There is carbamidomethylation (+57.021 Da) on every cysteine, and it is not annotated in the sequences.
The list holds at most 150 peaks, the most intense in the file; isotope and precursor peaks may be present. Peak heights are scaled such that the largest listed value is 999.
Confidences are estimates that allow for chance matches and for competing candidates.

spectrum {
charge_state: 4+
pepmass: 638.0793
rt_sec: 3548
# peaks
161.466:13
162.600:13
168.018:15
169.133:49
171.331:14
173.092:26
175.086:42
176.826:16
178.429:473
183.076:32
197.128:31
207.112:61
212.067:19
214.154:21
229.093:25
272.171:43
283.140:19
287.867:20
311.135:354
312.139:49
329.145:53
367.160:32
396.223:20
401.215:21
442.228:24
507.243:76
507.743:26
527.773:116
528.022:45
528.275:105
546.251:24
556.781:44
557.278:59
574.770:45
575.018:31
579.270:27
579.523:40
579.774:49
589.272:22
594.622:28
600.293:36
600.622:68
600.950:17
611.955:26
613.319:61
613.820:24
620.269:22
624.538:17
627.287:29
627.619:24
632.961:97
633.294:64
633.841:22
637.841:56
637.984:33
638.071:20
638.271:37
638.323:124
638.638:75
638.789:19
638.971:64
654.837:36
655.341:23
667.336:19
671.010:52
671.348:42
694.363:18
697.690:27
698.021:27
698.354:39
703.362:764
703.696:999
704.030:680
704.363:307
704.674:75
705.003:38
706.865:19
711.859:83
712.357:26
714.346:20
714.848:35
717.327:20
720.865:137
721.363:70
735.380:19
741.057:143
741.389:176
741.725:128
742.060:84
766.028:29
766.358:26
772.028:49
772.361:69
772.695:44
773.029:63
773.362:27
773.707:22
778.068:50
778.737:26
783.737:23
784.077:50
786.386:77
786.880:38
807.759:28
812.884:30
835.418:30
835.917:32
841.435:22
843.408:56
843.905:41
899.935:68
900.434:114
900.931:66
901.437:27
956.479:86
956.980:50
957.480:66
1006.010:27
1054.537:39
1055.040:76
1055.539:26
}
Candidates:
1) EAQLPVIENKVCNRYEFLNGR 99%
Modified residues: only the fixed ones
Backbone bonds with an ion: 11 of 20
Observed mass: 2548.288 Da
Order taken from the database: E1-A2, N9-K10, V11-N13, R14-Y15, E16-F17, L18-R21
Identified fragments:
- 703.696: y17^3+ iso1
- 703.362: y17^3+
- 704.030: y17^3+ iso2
- 311.135: b3-18
- 704.363: y17^3+ iso3
- 741.389: y18^3+ iso1
- 741.057: y18^3+
- 741.725: y18^3+ iso2
- 527.773: y8^2+
- 900.434: y14^2+ iso1
- 528.275: y8^2+ iso1
- 956.479: y15^2+
- 742.060: y18^3+ iso3
- 899.935: y14^2+
- 600.622: y14^3+ iso1
- 900.931: y14^2+ iso2
- 957.480: y15^2+ iso2
- 557.278: y13^3+
- 329.145: b3
- 671.010: y16^3+
- 784.077: y19^3+ iso1
- 956.980: y15^2+ iso1
- 169.133: int PV-28
- 312.139: b3-18 iso1
- 671.348: y16^3+ iso1
- 1054.537: y8
- 698.354: b17^3+ iso2
- 600.293: y14^3+
- 183.076: b2-18
- 835.917: y13^2+ iso1
- 197.128: int PV
- 835.418: y13^2+
- 697.690: b17^3+
- 1006.010: y16^2+
- 698.021: b17^3+ iso1
- 901.437: y14^2+ iso3
- 173.092: a2
- 1055.539: y8 iso1
- 442.228: b4
- 783.737: y19^3+
- 714.346: y11^2+
- 735.380: y6

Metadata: Derived from Homo sapiens. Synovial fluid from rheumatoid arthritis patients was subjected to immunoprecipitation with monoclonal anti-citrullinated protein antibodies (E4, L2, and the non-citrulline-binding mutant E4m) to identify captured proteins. Experimental condition: material: synovial fluid, immunoprecipitated; clinical group: rheumatoid arthritis. enzyme=trypsin. Spectra were recorded on Orbitrap Fusion Lumos using HCD fragmentation.